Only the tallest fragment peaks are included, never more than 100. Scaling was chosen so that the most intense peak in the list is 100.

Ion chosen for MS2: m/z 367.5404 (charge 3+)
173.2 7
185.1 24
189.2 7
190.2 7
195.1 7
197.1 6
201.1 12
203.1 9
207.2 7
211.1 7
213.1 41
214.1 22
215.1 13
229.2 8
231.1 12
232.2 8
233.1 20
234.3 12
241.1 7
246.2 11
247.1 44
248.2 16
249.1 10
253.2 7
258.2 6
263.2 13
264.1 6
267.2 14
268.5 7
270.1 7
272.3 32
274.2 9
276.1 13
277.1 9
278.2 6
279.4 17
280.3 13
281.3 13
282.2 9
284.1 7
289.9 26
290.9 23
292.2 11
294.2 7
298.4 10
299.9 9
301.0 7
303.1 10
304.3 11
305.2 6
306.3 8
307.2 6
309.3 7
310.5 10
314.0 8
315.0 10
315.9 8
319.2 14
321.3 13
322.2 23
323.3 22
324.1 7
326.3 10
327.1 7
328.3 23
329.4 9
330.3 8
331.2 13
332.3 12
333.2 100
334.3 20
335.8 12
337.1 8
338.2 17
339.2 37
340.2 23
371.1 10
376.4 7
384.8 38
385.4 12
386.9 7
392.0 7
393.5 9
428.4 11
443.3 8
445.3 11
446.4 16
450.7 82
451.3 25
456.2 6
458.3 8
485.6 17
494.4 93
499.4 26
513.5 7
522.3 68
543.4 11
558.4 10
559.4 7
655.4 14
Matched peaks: 246.2 y2, 333.2 y3, 446.4 y4, 543.4 y5, 272.3 y5²⁺, 450.7 y8²⁺, 494.4 y9²⁺, 201.1 b2, 443.3 b4, 558.4 b5, 655.4 b6, 328.3 b6²⁺, 384.8 b7²⁺, 173.2 a2, 428.4 b8²⁺ or y4-H2O
Suggested sequence: LSNKDPLSAR (confidence 99%)
Modifications: none; Calculated monoisotopic mass: 1099.5986 Da; Share of listed intensity explained: 30%; Bond coverage: 7 of 9; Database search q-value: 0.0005; Protein: Dipeptidyl-peptidase (TCDM_06384, V5BL63); Protein positions: 608-617; Organism: Trypanosoma cruzi; Precursor neutral mass: 1099.599 Da; Order taken from the database: N3-K4, A9-R10

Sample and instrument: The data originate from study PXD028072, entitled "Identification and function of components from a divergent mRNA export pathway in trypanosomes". Organism: Trypanosoma cruzi Dm28c. Recorded for this sample: strain: Dm28c; treatment: pull-down bait TceIF4AIII. The proteins had been digested by trypsin. The measurements were made on LTQ Orbitrap XL ETD. Fragment m/z values are accurate only to about 0.5.